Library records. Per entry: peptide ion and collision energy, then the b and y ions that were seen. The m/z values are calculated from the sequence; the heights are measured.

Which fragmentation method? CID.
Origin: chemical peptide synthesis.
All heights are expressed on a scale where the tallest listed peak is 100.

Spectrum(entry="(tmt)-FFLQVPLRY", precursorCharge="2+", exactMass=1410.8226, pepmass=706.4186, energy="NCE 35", ms2=[
    (338.182,3.0,"y2"),
    (377.239,31.0,"b1"),
    (444.769,1.0,"y7^2"),
    (451.266,2.0,"y3"),
    (524.307,32.0,"b2"),
    (548.319,41.0,"y4"),
    (615.882,75.0,"b8^2"),
    (637.391,27.0,"b3"),
    (647.388,20.0,"y5"),
    (765.450,83.0,"b4"),
    (775.446,27.0,"y6"),
    (864.518,100.0,"b5"),
    (888.530,37.0,"y7"),
    (961.571,2.0,"b6"),
    (1035.599,59.0,"y8"),
    (1074.655,11.0,"b7")
])

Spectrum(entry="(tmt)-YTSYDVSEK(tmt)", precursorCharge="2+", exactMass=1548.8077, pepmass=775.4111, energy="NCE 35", ms2=[
    (376.276,22.0,"y1"),
    (393.234,21.0,"b1"),
    (494.281,10.0,"b2"),
    (505.318,7.0,"y2"),
    (581.313,11.0,"b3"),
    (592.350,25.0,"y3"),
    (691.419,85.0,"y4"),
    (744.377,12.0,"b4"),
    (806.446,18.0,"y5"),
    (859.404,100.0,"b5"),
    (958.472,17.0,"b6"),
    (969.509,13.0,"y6"),
    (1045.504,8.0,"b7"),
    (1056.541,21.0,"y7"),
    (1157.589,32.0,"y8"),
    (1174.547,16.0,"b8")
])

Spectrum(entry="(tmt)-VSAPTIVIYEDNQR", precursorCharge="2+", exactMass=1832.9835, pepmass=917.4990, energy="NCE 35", ms2=[
    (303.178,2.0,"y2"),
    (329.239,28.6,"b1"),
    (416.271,32.6,"b2"),
    (417.220,60.2,"y3"),
    (469.222,9.2,"y7^2"),
    (487.308,50.0,"b3"),
    (532.247,23.5,"y4"),
    (584.361,1.0,"b4"),
    (661.290,9.2,"y5"),
    (674.349,1.0,"y11^2"),
    (685.408,12.2,"b5"),
    (753.383,2.0,"y13^2"),
    (798.492,29.6,"b6"),
    (824.353,24.5,"y6"),
    (897.561,46.9,"b7"),
    (937.437,22.4,"y7"),
    (1010.645,32.6,"b8"),
    (1036.506,27.5,"y8"),
    (1149.590,8.2,"y9"),
    (1173.708,13.3,"b9"),
    (1250.638,6.1,"y10"),
    (1302.751,16.3,"b10"),
    (1347.690,100.0,"y11"),
    (1417.778,63.3,"b11"),
    (1418.727,67.3,"y12"),
    (1505.759,70.4,"y13"),
    (1531.821,6.1,"b12"),
    (1659.879,9.2,"b13")
])